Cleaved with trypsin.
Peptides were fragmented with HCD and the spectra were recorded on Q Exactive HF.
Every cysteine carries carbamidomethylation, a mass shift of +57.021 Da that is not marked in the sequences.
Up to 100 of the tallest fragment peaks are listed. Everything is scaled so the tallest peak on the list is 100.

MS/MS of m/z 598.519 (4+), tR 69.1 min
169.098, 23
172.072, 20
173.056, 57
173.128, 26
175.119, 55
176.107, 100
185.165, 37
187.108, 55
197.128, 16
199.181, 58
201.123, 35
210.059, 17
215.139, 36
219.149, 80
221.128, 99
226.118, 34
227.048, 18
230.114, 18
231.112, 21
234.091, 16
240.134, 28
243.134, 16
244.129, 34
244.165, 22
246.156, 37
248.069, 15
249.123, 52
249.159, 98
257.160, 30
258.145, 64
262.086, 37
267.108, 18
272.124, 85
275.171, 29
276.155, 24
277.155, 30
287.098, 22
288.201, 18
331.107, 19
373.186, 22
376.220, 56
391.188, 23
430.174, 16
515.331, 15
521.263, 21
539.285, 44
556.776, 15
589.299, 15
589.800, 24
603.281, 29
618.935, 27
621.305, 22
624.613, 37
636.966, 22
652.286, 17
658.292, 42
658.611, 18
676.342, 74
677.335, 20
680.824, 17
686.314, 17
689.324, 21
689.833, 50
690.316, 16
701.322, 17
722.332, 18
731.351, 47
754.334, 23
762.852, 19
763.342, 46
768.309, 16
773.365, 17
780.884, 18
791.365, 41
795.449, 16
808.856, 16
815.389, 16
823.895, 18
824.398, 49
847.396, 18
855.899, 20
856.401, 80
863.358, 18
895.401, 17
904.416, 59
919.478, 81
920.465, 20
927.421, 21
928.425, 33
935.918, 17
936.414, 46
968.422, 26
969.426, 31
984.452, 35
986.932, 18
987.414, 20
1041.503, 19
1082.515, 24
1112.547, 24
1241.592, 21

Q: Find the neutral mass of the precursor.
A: Neutral mass: 2390.047 Da; formula: (m/z − 1.00728) × 4.

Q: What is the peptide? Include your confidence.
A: {"GDVFTCSVM[Oxidation]HEALHN[Deamidated]HYTQK": "95%"}

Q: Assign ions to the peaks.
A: 173.06: b2 | 226.12: y5^3 | 244.13: a3 | 257.16: y2-18 | 258.15: y2-17 | 272.12: b3 | 275.17: y2 | 376.22: y3 | 521.26: y8^2 | 539.29: y4 | 556.78: y9^2 | 621.31: y10^2 | 624.61: y15^3 | 658.29: y16^3 | 676.34: y5 | 680.82: y11-18^2 | 689.83: y11^2 | 731.35: y12-64^2 | 754.33: y12-18^2 | 763.34: y12^2 | 773.37: y6-18 | 791.37: y6 | 824.40: y14-64^2 | 847.40: y14-18^2 | 856.40: y14^2 | 904.42: y15-64^2 | 927.42: y15-18^2 | 928.43: y7 | 936.41: y15^2 | 986.93: y16^2 | 1041.50: y8 | 1112.55: y9 | 1241.59: y10

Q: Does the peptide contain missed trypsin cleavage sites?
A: Zero.